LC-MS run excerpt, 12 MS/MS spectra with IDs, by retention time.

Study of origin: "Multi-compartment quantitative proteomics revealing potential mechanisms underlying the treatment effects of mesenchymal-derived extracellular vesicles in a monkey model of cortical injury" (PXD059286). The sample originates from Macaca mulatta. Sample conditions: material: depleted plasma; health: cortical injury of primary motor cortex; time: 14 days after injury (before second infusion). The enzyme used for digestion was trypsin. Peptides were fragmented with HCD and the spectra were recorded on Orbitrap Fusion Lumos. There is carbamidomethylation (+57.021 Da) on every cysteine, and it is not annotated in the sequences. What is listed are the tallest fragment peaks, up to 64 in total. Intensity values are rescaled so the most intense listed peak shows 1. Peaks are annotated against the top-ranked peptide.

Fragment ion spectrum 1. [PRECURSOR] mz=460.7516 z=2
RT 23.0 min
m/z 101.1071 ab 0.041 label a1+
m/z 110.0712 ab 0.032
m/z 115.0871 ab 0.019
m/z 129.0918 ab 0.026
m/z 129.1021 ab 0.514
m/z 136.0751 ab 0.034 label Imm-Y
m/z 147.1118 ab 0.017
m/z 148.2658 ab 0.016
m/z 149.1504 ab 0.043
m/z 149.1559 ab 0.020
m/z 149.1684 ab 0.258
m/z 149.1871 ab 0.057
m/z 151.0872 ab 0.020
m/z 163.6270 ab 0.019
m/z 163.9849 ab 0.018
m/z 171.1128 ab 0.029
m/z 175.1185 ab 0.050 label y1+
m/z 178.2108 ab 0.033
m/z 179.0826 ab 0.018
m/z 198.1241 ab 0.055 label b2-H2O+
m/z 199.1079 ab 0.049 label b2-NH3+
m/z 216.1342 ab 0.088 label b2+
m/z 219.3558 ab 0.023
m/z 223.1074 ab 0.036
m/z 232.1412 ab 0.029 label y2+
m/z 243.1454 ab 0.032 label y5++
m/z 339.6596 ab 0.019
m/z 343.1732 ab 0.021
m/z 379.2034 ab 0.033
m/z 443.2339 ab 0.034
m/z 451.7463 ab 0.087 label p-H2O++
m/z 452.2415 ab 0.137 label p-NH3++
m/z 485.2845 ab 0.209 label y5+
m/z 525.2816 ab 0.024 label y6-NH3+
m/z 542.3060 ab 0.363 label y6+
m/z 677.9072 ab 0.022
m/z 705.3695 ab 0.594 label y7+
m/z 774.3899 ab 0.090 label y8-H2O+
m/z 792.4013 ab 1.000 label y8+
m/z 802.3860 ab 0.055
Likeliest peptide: KSYGPGVGR (confident)
Elemental formula: C40H65N13O12
Calculated monoisotopic mass: 919.4876 Da
Mass error: +1.2 ppm

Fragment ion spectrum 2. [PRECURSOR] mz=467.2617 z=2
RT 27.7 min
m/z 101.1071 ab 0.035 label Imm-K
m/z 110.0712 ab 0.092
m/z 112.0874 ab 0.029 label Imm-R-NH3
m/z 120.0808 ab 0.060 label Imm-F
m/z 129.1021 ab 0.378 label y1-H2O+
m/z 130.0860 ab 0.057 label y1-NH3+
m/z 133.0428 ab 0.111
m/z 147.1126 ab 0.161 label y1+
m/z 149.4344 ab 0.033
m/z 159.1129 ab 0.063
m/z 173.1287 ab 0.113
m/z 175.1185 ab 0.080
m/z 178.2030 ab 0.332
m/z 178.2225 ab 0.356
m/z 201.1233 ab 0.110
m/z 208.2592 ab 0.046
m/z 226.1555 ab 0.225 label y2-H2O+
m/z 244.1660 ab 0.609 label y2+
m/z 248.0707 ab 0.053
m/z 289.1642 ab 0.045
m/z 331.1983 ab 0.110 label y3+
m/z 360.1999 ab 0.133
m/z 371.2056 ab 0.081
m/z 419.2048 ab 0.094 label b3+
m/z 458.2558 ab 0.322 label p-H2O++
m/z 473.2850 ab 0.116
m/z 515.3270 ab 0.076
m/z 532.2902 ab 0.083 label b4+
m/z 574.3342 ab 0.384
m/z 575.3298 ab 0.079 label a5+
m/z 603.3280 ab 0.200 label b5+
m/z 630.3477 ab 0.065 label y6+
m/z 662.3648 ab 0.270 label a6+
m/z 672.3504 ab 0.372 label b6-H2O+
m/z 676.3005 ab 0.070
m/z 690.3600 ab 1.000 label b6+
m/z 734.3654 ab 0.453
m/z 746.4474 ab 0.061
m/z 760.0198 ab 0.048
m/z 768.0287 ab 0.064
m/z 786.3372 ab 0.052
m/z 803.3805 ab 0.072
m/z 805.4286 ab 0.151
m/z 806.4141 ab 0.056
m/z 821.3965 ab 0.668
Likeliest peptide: FRDIASPK (confident)
Elemental formula: C42H68N12O12
Calculated monoisotopic mass: 932.5080 Da
Mass error: +0.9 ppm

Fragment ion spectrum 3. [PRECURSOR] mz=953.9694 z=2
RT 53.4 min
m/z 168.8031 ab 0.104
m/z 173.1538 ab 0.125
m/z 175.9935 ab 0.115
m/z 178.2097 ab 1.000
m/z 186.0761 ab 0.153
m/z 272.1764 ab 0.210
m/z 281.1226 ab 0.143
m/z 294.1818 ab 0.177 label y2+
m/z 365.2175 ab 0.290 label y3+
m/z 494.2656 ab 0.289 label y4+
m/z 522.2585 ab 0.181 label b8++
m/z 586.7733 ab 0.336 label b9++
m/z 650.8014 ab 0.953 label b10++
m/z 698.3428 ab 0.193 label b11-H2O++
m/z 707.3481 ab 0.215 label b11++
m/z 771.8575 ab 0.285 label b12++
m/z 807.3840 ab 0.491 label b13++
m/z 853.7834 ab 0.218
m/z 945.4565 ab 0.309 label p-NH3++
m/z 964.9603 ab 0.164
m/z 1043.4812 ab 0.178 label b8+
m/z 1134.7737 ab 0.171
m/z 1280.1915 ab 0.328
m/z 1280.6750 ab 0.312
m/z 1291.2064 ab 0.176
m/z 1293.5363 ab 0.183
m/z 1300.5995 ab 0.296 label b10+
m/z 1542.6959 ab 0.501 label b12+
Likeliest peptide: NLRTEHYEEQIEAFK (fairly confident)
Elemental formula: C84H127N23O28
Calculated monoisotopic mass: 1905.9221 Da
Mass error: +1.1 ppm

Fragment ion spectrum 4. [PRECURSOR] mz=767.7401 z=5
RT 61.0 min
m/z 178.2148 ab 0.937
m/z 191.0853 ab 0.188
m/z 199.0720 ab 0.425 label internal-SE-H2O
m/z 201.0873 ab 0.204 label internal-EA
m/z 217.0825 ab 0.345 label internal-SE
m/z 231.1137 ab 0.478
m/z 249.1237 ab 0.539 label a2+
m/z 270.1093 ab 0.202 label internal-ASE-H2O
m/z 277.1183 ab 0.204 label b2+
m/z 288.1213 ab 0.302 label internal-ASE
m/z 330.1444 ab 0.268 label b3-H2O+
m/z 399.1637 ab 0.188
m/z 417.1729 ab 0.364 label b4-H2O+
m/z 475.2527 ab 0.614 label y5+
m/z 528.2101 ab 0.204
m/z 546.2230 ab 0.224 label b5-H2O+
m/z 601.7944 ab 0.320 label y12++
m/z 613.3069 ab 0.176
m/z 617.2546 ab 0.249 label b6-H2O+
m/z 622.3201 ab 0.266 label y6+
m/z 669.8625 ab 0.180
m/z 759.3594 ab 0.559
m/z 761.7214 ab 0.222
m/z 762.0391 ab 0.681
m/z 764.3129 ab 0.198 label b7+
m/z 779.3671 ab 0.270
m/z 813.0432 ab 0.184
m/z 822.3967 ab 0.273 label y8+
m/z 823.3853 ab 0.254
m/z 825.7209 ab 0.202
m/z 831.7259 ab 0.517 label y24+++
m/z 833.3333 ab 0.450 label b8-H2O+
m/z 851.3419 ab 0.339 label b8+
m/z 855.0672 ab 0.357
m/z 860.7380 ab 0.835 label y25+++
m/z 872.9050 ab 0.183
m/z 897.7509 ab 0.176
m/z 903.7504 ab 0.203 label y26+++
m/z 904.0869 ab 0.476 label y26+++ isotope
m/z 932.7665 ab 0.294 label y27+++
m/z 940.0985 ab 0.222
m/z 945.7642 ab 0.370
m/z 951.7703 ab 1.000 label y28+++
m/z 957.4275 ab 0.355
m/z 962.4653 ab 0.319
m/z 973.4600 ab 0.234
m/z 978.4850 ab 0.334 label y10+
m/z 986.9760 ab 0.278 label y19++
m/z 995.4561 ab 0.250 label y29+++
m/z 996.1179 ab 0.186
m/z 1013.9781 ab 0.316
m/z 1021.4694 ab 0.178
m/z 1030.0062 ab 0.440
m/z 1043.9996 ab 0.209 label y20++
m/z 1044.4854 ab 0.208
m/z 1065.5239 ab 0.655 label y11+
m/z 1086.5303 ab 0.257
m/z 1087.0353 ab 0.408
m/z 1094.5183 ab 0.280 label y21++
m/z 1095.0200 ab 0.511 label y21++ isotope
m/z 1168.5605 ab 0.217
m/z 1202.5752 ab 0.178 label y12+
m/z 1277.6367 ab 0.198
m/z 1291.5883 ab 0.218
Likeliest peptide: EFASEAESMGSESGTFTNTKETSSHHSGVAEFPSSGK (fairly confident)
Elemental formula: C160H240N44O64S
Calculated monoisotopic mass: 3833.6599 Da
Mass error: +1.1 ppm

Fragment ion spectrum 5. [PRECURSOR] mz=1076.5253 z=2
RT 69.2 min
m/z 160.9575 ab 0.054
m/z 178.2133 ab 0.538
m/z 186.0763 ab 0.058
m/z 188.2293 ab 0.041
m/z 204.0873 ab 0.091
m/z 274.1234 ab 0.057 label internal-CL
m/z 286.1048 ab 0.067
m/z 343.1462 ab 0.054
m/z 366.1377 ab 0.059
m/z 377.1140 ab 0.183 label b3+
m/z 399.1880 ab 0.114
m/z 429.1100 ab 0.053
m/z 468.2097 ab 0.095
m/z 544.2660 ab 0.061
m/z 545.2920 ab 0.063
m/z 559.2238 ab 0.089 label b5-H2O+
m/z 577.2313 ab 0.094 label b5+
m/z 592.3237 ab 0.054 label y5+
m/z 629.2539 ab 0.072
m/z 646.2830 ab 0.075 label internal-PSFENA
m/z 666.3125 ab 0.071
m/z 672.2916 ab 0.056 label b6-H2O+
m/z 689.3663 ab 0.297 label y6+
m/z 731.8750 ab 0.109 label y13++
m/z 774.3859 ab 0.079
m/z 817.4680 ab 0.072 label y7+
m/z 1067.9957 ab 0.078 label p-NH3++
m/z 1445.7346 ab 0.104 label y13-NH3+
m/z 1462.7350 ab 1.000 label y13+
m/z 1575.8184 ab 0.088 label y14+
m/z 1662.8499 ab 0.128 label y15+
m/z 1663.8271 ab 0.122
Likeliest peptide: TDCLSLPSFENAKPMGEKK (fairly confident)
Elemental formula: C92H150N24O31S2
Calculated monoisotopic mass: 2151.0340 Da
Mass error: +0.9 ppm

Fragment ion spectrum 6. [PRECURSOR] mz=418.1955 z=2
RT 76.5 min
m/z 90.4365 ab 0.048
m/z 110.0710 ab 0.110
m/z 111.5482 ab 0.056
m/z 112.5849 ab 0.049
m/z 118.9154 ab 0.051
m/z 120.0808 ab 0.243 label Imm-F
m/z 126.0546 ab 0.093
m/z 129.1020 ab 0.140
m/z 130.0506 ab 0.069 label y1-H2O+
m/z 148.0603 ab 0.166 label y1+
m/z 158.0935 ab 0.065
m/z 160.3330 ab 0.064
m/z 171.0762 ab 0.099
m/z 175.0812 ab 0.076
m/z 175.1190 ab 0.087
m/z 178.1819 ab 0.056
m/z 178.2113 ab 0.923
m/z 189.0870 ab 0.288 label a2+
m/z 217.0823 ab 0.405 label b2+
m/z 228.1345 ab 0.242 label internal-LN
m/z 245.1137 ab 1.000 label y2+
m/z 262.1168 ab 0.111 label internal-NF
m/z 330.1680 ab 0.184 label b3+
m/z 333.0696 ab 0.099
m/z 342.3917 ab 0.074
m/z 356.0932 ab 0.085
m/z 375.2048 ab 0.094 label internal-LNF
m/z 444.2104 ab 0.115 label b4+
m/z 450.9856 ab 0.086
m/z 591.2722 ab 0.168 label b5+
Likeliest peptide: SELNFPE (confident)
Elemental formula: C37H54N8O14
Calculated monoisotopic mass: 834.3759 Da
Mass error: +0.6 ppm

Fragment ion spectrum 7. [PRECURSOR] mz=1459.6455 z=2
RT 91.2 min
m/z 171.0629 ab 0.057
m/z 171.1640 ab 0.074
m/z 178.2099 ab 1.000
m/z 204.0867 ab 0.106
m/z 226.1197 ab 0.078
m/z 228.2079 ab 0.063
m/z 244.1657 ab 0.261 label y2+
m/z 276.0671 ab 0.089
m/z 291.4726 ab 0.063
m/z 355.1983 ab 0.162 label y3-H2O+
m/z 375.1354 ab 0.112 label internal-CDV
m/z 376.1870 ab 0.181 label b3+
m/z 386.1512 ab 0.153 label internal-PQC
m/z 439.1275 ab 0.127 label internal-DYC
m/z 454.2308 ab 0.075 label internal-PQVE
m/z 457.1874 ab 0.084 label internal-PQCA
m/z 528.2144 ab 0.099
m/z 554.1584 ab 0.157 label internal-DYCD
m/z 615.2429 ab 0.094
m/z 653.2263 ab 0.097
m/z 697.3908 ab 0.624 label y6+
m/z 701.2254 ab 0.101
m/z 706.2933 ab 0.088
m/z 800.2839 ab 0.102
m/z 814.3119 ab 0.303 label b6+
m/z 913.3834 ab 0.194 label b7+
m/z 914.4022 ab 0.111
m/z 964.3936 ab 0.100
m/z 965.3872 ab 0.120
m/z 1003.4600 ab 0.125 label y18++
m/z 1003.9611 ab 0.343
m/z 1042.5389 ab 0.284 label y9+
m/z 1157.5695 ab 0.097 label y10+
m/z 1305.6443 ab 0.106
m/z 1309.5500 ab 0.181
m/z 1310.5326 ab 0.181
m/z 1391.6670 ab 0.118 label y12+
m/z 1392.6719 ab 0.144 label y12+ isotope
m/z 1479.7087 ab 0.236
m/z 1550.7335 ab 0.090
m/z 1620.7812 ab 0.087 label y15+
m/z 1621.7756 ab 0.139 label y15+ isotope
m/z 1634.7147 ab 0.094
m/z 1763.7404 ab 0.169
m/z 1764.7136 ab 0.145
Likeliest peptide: LFDYCDVPQCAASSFDCGKPQVEPK (fairly confident)
Elemental formula: C126H188N32O42S3
Calculated monoisotopic mass: 2917.2721 Da
Mass error: +1.5 ppm

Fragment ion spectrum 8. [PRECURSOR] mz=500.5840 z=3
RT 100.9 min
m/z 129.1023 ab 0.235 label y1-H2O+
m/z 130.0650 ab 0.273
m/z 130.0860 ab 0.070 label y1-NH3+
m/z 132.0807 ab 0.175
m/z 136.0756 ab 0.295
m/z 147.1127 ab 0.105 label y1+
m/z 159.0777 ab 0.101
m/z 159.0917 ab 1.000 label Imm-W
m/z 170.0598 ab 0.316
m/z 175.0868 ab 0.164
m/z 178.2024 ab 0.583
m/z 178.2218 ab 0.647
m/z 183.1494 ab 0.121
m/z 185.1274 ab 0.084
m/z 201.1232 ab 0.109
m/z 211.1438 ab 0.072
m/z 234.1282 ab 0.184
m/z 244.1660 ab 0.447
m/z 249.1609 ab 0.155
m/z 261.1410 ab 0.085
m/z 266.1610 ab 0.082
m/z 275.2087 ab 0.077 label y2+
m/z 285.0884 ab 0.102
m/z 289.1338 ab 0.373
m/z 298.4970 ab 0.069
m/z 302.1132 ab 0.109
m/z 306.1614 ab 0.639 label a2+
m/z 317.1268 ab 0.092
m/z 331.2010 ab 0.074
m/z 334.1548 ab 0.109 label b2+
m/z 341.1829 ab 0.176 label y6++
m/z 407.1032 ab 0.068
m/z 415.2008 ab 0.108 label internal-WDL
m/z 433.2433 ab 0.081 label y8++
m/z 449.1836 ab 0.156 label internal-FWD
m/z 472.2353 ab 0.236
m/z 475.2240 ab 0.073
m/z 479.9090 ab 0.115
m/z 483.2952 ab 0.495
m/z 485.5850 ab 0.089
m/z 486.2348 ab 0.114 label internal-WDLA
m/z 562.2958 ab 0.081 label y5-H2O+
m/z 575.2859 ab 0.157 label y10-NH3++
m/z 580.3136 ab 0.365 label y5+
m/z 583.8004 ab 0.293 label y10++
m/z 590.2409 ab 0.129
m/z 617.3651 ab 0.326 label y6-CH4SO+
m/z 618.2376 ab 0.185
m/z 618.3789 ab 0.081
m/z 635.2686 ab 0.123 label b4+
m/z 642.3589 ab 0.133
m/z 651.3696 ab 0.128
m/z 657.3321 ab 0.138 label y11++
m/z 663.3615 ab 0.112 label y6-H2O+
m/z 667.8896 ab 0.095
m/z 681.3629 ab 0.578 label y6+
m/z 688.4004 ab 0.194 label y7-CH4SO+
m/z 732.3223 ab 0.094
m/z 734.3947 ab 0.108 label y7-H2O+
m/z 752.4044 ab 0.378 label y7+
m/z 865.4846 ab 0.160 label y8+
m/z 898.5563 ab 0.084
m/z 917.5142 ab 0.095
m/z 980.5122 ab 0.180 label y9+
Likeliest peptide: WFWDLATGTM(+15.99)KK (confident)
Elemental formula: C71H102N16O18S
Calculated monoisotopic mass: 1498.7279 Da
Mass error: +1.5 ppm

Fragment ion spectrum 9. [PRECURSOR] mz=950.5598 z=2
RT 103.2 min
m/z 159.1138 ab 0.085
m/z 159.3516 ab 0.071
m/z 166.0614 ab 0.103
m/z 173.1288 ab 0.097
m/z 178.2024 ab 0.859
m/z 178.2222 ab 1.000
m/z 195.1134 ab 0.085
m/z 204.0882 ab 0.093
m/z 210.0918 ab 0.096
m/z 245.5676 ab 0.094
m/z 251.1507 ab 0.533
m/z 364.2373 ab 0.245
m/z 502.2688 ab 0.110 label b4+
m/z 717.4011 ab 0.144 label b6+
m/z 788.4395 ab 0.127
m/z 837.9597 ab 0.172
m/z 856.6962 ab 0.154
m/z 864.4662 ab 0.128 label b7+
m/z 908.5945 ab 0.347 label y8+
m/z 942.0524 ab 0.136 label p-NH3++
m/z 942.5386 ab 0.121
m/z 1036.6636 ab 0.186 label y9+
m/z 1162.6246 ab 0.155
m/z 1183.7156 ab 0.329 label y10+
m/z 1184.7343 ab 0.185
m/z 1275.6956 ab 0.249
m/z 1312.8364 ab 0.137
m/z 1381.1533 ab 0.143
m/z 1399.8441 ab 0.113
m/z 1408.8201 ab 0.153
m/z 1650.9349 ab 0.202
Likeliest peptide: KLEMSKFQPTLLVLPR (fairly confident)
Elemental formula: C88H150N22O22S
Calculated monoisotopic mass: 1899.1016 Da
Mass error: +1.8 ppm

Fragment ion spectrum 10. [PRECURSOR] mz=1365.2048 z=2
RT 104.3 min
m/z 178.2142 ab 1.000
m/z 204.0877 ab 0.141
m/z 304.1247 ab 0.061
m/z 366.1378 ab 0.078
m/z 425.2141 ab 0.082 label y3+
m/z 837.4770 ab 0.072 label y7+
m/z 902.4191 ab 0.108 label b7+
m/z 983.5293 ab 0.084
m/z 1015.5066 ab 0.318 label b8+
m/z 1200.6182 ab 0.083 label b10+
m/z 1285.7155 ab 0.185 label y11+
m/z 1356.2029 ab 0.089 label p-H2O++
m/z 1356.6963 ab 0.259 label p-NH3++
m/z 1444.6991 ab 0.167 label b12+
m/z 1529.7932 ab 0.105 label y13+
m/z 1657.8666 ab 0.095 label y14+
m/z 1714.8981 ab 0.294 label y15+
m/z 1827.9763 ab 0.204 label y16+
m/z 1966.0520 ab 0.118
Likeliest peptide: VCKEFTHLGKEDFTSLSLVLYSR (fairly confident)
Elemental formula: C123H193N31O37S
Calculated monoisotopic mass: 2728.3894 Da
Mass error: +2.1 ppm

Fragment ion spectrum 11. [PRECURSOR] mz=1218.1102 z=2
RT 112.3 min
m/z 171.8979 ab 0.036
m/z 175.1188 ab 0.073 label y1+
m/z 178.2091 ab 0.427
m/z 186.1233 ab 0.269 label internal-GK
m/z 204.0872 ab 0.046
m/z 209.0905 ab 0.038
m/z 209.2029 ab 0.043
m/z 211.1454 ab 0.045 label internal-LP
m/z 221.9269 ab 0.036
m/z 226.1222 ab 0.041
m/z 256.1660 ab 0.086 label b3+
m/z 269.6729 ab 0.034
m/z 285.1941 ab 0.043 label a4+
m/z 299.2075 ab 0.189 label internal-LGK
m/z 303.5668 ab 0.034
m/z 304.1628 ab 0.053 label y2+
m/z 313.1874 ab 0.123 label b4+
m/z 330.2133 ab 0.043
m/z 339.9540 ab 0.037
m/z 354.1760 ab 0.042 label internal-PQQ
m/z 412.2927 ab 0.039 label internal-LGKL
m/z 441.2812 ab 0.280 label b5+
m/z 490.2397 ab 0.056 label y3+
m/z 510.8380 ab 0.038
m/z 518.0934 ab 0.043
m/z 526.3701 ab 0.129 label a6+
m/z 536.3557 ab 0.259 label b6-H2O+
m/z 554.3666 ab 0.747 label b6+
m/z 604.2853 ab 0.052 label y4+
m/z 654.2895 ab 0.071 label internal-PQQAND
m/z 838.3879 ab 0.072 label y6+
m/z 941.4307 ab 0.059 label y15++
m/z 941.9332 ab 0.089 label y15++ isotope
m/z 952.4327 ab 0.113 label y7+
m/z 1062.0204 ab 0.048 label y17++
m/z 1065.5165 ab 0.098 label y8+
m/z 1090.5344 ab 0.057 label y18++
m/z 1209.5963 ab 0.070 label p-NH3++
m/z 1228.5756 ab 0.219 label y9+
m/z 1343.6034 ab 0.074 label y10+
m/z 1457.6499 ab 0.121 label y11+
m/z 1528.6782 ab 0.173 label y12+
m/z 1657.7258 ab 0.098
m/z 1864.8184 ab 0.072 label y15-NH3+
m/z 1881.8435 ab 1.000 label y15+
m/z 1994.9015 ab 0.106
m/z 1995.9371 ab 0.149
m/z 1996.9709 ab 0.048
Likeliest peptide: AALGKLPQQANDYLNSFNWER (confident)
Elemental formula: C109H163N31O33
Calculated monoisotopic mass: 2434.2030 Da
Mass error: +1.2 ppm

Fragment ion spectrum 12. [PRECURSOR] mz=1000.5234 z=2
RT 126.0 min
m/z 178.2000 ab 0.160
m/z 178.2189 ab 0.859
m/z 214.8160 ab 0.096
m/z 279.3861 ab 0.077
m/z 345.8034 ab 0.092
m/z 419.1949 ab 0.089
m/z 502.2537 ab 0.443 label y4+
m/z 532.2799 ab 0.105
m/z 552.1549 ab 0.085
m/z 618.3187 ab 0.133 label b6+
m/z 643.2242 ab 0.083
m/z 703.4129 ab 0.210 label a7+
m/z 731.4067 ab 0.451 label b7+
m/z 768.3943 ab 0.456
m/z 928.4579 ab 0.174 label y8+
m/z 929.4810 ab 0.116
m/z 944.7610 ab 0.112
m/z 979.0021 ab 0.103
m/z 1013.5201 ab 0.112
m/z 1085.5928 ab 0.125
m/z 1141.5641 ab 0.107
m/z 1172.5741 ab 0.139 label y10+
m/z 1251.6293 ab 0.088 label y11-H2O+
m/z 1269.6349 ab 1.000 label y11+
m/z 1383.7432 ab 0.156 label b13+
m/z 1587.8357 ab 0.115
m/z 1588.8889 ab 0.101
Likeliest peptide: KADVGFLPPFPTLDPEEK (fairly confident)
Elemental formula: C94H142N20O28
Calculated monoisotopic mass: 1999.0302 Da
Mass error: +1.0 ppm